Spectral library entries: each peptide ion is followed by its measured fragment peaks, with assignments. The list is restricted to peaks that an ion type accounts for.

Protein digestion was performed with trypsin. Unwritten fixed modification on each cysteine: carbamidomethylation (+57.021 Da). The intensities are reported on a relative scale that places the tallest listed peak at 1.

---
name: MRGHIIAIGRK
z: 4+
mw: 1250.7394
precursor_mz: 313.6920
mz_values: [104.053, 110.071, 129.102, 130.086, 147.112, 241.618, 288.151, 298.159, 329.223, 343.207, 354.702, 360.235, 454.233, 473.318, 482.228, 544.356, 567.316, 595.315, 657.445]
intensity_values: [0.522, 0.369, 0.419, 0.219, 0.221, 0.159, 0.039, 0.070, 0.045, 0.164, 0.050, 0.516, 0.938, 0.175, 1.000, 0.395, 0.065, 0.330, 0.035]
ion: ["Imm-M", "Imm-H", "y1-18", "y1-17", "y1", "b4^2+", "b2", "b5^2+", "y6^2+", "y3-17", "b6^2+", "y3", "a4", "y4", "b4", "y5", "a5", "b5", "y6"]
Confidence in the match: confident, 99%

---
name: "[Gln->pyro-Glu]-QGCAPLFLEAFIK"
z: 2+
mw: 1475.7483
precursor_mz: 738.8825
mz_values: [120.081, 129.102, 130.086, 133.043, 147.112, 169.060, 183.149, 211.144, 260.196, 329.091, 358.212, 400.130, 407.265, 478.301, 497.181, 539.322, 600.334, 607.341, 610.263, 671.373, 720.430, 867.503, 980.580, 1077.630, 1148.663]
intensity_values: [0.140, 0.156, 0.046, 0.080, 0.193, 0.045, 0.378, 0.180, 0.059, 1.000, 0.081, 0.277, 0.119, 0.166, 0.128, 0.078, 0.051, 0.124, 0.065, 0.124, 0.194, 0.264, 0.162, 0.414, 0.053]
ion: ["Imm-F", "y1-18", "y1-17", "Imm-C(cam)", "y1", "b2", "PL-28 internal", "PL internal", "y2", "b3", "PLF internal", "b4", "y3", "y4", "b5", "y9^2+", "PLFLE internal", "y5", "b6", "PLFLEA internal", "y6", "y7", "y8", "y9", "y10"]
Confidence in the match: confident, 99%